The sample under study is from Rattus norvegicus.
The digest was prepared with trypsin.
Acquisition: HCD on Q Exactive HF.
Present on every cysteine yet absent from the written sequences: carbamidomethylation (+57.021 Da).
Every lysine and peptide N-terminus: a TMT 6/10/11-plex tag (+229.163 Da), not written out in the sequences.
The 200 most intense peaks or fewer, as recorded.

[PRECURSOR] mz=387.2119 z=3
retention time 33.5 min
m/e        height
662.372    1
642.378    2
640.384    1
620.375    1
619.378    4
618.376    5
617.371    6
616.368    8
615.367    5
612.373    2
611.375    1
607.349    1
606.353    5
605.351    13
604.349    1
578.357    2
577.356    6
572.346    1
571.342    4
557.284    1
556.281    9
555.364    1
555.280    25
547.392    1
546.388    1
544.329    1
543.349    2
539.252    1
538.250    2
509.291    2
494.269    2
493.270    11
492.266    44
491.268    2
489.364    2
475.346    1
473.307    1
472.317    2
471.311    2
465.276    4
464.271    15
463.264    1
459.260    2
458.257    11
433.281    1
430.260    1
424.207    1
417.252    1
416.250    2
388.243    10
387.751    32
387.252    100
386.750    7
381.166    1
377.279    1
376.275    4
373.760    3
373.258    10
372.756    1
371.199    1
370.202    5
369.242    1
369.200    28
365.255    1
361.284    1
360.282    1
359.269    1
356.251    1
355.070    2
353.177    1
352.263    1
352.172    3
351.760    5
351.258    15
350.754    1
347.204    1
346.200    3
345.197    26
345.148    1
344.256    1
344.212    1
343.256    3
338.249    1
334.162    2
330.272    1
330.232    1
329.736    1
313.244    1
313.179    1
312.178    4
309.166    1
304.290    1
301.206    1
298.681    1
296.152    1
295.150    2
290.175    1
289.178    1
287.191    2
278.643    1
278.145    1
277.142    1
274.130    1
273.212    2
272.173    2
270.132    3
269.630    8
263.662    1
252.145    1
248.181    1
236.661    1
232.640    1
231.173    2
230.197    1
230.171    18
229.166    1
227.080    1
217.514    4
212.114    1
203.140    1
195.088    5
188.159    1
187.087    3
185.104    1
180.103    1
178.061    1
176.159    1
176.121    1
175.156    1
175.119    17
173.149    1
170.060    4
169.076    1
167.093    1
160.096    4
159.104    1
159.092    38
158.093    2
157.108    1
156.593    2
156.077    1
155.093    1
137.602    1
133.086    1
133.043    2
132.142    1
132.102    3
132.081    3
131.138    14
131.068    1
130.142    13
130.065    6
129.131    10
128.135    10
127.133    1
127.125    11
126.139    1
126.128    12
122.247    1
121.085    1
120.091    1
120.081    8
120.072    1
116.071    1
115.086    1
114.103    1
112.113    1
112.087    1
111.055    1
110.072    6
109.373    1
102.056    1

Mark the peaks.
y1 +R = 175.119; y2 +H = 312.178; y2²⁺ = 156.593; y3 +G = 369.200; y3²⁺ = 185.104; y4 +W = 555.280; b1 +D = 345.197; b2 +F = 492.266; b3 +I = 605.351; y1-H2O = 157.108; y1-NH3 = 158.093; y2-NH3 = 295.150; y3-NH3 = 352.172; y4-NH3 = 538.250; y4-NH3²⁺ = 269.630; a2 = 464.271; a3 = 577.356; int GH-CO = 167.093; int GH = 195.088; int WGH = 381.166; H immonium = 110.072; R-NH3 immonium = 112.087; F immonium = 120.081; W immonium = 159.092; cleaved tag = 230.171; reporter = 126.128; reporter = 127.125; reporter = 127.133; reporter = 128.135; reporter = 129.131; reporter = 130.142; reporter = 131.138; F immonium M+1 = 121.085; reporter M+1 = 132.142; W immonium M+1 = 160.096; y1 M+1 = 176.121; cleaved tag M+1 = 231.173; y4-NH3²⁺ M+1 = 270.132; y2-NH3 M+1 = 296.152; y2 M+1 = 313.179; b1 M+1 = 346.200; b1 M+2 = 347.204; y3-NH3 M+1 = 353.177; y3 M+1 = 370.202; a2 M+1 = 465.276; b2 M+1 = 493.270; b2 M+2 = 494.269; y4-NH3 M+1 = 539.252; y4 M+1 = 556.281; y4 M+2 = 557.284; a3 M+1 = 578.357; b3 M+1 = 606.353

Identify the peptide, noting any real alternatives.
DFIWGHR (99%)